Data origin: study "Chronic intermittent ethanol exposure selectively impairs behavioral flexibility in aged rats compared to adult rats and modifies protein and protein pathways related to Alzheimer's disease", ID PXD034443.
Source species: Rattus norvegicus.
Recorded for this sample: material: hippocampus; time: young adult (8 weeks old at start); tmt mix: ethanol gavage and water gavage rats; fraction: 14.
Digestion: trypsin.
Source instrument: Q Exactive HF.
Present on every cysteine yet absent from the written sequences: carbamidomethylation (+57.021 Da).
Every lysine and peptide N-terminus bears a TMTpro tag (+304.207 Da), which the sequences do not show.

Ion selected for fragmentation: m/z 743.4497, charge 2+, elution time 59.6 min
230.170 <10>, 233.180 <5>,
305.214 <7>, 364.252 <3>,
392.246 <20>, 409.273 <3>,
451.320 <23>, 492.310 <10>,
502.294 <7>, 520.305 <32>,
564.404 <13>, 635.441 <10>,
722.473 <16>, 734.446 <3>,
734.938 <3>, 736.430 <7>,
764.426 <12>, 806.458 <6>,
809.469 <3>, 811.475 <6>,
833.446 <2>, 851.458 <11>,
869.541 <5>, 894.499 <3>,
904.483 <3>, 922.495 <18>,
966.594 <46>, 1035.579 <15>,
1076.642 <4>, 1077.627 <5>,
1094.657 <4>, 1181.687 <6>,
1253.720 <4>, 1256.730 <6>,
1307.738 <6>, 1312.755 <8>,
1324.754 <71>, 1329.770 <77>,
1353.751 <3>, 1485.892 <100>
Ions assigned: y1+ = 451.32; y2+ = 564.40; y3+ = 635.44; y4+ = 722.47; y5+ = 869.54; y6+ = 966.59; y7+ = 1094.66; b1+ = 392.25; b2+ = 520.31; b4+ = 764.43; b5+ = 851.46; b6+ = 922.50; b7+ = 1035.58; y7-H2O+ = 1076.64; y7-NH3+ = 1077.63; b2-H2O+ = 502.29; b5-H2O+ = 833.45; b6-H2O+ = 904.48; a1+ = 364.25; a2+ = 492.31; a4+ = 736.43; a6+ = 894.50; precursor-H2O++ = 734.45; precursor-NH3++ = 734.94; precursor+ = 1485.89; cleaved tag = 305.21
First choice: SQPFSALK
Probability: 99%
Modifications: only the fixed ones; Calculated monoisotopic mass: 1484.8848 Da; Precursor error: +0.0 ppm; Bonds covered: 7 of 7; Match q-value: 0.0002; Protein match: Carboxypeptidase M (Cpm, A6IGT0); Position in protein: 382-389; Protein's organism: Rattus norvegicus; Neutral mass: 1484.885 Da